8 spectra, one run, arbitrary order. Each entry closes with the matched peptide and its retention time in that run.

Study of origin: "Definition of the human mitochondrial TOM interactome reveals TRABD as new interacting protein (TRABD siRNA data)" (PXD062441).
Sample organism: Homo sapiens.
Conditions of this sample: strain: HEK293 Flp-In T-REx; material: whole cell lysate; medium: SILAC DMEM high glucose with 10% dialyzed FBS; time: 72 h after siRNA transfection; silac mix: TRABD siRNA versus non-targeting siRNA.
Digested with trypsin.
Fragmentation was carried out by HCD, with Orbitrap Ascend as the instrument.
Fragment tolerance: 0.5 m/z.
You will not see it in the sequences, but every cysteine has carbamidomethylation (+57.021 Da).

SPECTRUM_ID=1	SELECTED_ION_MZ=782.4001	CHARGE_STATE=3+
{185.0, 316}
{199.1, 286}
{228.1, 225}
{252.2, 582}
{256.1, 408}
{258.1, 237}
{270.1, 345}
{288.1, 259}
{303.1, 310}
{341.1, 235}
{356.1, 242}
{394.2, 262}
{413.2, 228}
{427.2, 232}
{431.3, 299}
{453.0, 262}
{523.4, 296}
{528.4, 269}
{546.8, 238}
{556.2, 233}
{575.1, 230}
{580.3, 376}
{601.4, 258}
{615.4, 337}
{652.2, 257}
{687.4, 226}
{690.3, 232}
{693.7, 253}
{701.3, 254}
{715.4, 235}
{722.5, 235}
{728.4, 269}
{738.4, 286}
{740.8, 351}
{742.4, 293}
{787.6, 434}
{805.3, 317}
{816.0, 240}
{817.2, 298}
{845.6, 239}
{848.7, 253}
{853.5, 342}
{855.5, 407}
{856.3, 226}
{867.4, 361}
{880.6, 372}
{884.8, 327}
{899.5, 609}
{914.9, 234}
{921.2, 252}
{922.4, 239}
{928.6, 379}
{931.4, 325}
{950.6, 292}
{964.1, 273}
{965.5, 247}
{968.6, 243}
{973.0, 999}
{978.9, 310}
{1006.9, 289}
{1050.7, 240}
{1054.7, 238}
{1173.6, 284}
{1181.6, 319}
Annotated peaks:
m/z 252.2: y2 +PK(+8)
m/z 523.4: y5 +SPS
m/z 817.2: y7 +FF
m/z 931.4: y8 +N
m/z 1181.6: y10 +LH
m/z 740.8: y13²⁺ +LSV
m/z 805.3: y14²⁺ +E
m/z 856.3: y15²⁺ +T
m/z 899.5: y16²⁺ +S
m/z 973.0: y17²⁺ +F
m/z 288.1: b3 +ESA
m/z 652.2: y6-H2O
m/z 964.1: y17-H2O²⁺
m/z 199.1: b2-H2O
m/z 270.1: b3-H2O
Peptide call: ESALFSTELSVLHNFFSPSPK(+8)
How sure: confident
Elution time: 73.8 minutes

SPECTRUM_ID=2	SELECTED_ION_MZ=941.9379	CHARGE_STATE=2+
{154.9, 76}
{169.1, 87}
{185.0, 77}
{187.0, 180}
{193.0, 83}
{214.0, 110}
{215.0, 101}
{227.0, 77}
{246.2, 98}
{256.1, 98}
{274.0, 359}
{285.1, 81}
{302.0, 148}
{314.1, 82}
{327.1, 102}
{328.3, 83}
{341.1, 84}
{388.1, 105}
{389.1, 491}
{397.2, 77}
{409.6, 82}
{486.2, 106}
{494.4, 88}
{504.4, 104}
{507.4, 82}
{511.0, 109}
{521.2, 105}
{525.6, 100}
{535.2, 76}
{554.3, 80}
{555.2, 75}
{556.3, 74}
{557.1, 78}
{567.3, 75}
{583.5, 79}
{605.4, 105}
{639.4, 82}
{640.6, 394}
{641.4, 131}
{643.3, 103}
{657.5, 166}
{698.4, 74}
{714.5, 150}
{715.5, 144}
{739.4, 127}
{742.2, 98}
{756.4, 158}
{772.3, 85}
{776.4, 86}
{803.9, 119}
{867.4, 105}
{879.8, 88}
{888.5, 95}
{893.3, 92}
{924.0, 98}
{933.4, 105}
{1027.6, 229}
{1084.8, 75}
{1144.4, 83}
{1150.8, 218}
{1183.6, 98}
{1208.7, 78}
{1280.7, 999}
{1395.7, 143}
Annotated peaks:
m/z 154.9: y1 +K(+8)
m/z 525.6: y4 +EQL
m/z 640.6: y5 +D
m/z 867.4: y7 +NL
m/z 1027.6: y8 +C
m/z 1183.6: y10 +GV
m/z 1280.7: y11 +P
m/z 1395.7: y12 +D
m/z 698.4: y12²⁺
m/z 274.0: b2 +SW
m/z 389.1: b3 +D
m/z 583.5: y10-H2O²⁺
m/z 256.1: b2-H2O
m/z 739.4: b7-H2O
m/z 246.2: a2
Peptide call: SWDVDPGVCNLDEQLK(+8)
How sure: confident
Elution time: 58.9 minutes

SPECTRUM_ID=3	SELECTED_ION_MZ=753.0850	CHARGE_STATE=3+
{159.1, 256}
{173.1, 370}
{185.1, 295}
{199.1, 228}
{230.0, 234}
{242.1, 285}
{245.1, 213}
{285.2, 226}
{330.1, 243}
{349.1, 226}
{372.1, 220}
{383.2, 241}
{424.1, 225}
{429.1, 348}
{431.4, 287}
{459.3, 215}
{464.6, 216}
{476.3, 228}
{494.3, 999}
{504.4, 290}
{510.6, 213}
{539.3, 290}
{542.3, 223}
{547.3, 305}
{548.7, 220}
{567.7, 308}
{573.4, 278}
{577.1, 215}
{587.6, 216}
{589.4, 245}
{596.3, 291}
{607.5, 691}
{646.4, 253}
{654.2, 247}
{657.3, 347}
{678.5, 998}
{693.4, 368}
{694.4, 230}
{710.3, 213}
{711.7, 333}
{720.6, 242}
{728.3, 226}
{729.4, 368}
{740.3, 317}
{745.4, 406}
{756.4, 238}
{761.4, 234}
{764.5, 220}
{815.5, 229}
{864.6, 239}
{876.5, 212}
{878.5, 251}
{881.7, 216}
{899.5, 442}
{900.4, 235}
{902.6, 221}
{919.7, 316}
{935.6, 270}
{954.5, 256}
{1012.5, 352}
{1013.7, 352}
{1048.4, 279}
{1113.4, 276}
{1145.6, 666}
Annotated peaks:
m/z 185.1: y1 +R(+10)
m/z 199.1: y3²⁺ +VL
m/z 494.3: y4 +P
m/z 607.5: y5 +L
m/z 678.5: y6 +A
m/z 919.7: y8 +QL
m/z 285.2: b3 +VGQ
m/z 547.3: b5 +YV
m/z 646.4: b6 +V
m/z 761.4: b7 +D
m/z 902.6: y8-NH3
m/z 596.3: b11-H2O²⁺
m/z 589.4: y5-H2O or y10-H2O²⁺
Peptide call: VGQYVVDLTSFEQLALPVLR(+10)
How sure: confident
Elution time: 74.7 minutes

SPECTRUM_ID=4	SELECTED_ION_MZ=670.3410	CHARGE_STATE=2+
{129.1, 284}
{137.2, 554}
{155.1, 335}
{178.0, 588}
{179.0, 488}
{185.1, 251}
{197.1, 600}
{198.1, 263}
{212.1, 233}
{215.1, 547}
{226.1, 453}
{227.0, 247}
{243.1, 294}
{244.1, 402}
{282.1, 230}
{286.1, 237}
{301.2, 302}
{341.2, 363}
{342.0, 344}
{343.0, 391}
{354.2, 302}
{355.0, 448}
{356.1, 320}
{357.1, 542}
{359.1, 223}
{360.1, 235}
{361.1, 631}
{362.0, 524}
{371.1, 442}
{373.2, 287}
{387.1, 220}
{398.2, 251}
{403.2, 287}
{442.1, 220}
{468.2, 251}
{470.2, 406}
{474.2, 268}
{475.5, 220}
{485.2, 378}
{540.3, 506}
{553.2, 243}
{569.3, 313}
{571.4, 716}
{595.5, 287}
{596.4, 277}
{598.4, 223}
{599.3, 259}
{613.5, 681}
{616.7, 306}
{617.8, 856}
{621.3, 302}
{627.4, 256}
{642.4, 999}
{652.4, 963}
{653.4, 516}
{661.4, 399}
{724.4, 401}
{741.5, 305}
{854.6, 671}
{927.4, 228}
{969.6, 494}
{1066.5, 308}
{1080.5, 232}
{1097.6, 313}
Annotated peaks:
m/z 613.5: y5
m/z 741.5: y6 +Q
m/z 854.6: y7 +L
m/z 969.6: y8 +D
m/z 1097.6: y9 +Q
m/z 243.1: b2 +LE
m/z 599.3: b5 +QDL
m/z 137.2: y1-H2O
m/z 1080.5: y9-NH3
m/z 468.2: b4-H2O
m/z 215.1: a2
m/z 354.2: b3-NH3 or y3
m/z 371.1: b3 or y6²⁺
m/z 485.2: y4 or y8²⁺
m/z 661.4: p-H2O²⁺
Peptide call: LEQDLQQMQAK(+8)
How sure: confident
Elution time: 29.3 minutes

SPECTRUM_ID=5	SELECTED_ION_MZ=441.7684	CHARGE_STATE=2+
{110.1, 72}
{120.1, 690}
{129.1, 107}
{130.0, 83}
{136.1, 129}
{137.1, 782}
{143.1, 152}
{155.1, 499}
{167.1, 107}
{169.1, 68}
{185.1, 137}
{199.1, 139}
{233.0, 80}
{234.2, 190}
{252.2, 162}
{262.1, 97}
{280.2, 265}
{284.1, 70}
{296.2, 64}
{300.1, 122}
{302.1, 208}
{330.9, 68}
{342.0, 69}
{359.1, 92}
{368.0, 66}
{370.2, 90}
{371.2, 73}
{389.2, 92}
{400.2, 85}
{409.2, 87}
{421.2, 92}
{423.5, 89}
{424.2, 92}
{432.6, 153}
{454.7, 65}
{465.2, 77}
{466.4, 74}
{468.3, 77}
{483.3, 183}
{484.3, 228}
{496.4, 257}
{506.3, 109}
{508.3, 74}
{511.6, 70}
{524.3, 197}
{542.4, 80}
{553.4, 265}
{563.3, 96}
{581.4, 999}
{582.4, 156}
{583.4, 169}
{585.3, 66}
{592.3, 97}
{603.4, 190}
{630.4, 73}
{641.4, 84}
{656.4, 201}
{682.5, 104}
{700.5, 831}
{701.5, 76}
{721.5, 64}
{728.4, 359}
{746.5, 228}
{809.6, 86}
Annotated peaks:
m/z 155.1: y1 +K(+8)
m/z 359.1: y3 +GF
m/z 506.3: y4 +F
m/z 603.4: y5 +P
m/z 280.2: b2 +R(+10)I
m/z 524.3: b4 +PF
m/z 581.4: b5 +G
m/z 728.4: b6 +F
m/z 137.1: y1-H2O
m/z 284.1: y2-H2O
m/z 585.3: y5-H2O
m/z 262.1: b2-H2O
m/z 563.3: b5-H2O
m/z 252.2: a2
m/z 496.4: a4
m/z 553.4: a5
m/z 700.5: a6
m/z 302.1: y2 or y5²⁺
m/z 432.6: p-H2O²⁺
m/z 120.1: immonium F
m/z 582.4: b5 13C
Peptide call: R(+10)IPFGFK(+8)
How sure: confident
Elution time: 40.9 minutes

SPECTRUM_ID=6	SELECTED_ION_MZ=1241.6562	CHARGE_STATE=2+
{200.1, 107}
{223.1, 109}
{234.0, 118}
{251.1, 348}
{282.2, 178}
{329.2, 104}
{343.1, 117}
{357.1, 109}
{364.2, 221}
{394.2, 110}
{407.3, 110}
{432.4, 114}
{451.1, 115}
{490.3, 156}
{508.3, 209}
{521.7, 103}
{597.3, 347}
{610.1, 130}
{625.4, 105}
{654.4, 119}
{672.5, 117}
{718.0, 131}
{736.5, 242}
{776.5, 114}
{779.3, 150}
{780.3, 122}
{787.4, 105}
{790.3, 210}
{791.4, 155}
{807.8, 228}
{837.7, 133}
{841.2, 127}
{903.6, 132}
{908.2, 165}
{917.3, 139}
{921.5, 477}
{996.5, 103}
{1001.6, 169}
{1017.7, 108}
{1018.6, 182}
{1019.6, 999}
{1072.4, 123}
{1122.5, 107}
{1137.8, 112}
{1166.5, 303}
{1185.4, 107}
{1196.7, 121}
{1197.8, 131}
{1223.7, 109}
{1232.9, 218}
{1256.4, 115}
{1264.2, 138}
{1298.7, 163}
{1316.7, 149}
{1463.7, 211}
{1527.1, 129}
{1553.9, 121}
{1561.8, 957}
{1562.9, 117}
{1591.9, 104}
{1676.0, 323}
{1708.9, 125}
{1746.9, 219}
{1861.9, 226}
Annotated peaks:
m/z 282.2: y2 +PR(+10)
m/z 597.3: y5 +FPA
m/z 1019.6: y9
m/z 1166.5: y10 +F
m/z 1561.8: y14
m/z 1676.0: y15 +N
m/z 1746.9: y16 +A
m/z 1861.9: y17 +D
m/z 1185.4: y22²⁺
m/z 251.1: b2 +LH
m/z 364.2: b3 +L
m/z 451.1: b4 +S
m/z 508.3: b5 +G
m/z 736.5: b7 +ID
m/z 921.5: b9 +AN
m/z 1018.6: b10 +P
m/z 1316.7: b13 +NAL
m/z 1463.7: b14 +F
m/z 490.3: b5-H2O
m/z 903.6: b9-H2O
m/z 1298.7: b13-H2O
m/z 223.1: a2
m/z 1001.6: y9-H2O or b10-NH3
m/z 1232.9: p-H2O²⁺
m/z 1562.9: y14 13C
Peptide call: LHLSGIDANPNALFPPVEFPAPR(+10)
How sure: confident
Elution time: 68.5 minutes

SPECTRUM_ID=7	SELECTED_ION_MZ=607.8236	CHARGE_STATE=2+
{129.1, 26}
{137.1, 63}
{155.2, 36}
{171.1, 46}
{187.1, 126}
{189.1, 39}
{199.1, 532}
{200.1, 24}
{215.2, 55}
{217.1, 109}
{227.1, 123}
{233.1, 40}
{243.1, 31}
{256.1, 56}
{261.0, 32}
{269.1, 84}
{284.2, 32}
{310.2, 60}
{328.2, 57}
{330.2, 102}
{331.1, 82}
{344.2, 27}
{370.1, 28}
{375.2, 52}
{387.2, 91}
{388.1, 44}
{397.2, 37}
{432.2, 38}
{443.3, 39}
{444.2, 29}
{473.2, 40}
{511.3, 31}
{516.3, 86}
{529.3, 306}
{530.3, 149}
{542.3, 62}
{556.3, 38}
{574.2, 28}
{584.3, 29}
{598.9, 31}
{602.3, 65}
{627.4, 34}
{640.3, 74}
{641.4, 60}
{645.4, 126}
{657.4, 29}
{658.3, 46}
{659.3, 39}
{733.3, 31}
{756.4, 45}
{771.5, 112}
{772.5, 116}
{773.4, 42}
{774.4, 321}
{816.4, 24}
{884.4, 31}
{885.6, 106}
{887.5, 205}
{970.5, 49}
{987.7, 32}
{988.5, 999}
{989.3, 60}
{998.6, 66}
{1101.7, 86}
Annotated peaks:
m/z 155.2: y1 +K(+8)
m/z 256.1: y2 +T
m/z 387.2: y3 +M
m/z 516.3: y4 +E
m/z 645.4: y5 +E
m/z 774.4: y6 +E
m/z 887.5: y7 +L
m/z 988.5: y8 +T
m/z 1101.7: y9 +I
m/z 227.1: b2 +LI
m/z 328.2: b3 +T
m/z 137.1: y1-H2O
m/z 627.4: y5-H2O
m/z 756.4: y6-H2O
m/z 970.5: y8-H2O
m/z 310.2: b3-H2O
m/z 199.1: a2
m/z 598.9: p-H2O²⁺
Peptide call: LITLEEEMTK(+8)
How sure: confident
Elution time: 47.5 minutes

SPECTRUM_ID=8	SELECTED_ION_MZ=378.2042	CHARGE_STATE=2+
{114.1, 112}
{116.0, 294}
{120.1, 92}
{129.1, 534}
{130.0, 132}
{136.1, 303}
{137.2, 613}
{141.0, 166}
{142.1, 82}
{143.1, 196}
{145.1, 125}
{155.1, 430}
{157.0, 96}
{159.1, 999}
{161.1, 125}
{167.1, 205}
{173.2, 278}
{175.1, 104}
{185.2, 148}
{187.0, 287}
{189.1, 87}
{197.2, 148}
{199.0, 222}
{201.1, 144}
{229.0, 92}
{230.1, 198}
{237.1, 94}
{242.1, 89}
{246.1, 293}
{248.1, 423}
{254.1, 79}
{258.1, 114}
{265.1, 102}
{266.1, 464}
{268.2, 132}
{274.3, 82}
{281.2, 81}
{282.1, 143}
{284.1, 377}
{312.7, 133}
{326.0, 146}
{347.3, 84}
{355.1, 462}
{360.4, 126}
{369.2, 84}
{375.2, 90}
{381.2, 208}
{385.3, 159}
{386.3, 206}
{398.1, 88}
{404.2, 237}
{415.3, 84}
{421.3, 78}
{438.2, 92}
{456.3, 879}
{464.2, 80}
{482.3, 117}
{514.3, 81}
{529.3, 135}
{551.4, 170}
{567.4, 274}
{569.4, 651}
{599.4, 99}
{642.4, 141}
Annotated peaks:
m/z 155.1: y1 +K(+8)
m/z 284.1: y2 +E
m/z 355.1: y3 +A
m/z 456.3: y4 +T
m/z 569.4: y5 +L
m/z 187.0: b2 +DA
m/z 137.2: y1-H2O
m/z 282.1: b3-H2O
m/z 159.1: a2
m/z 369.2: p-H2O²⁺
Peptide call: DALTAEK(+8)
How sure: confident
Elution time: 14.5 minutes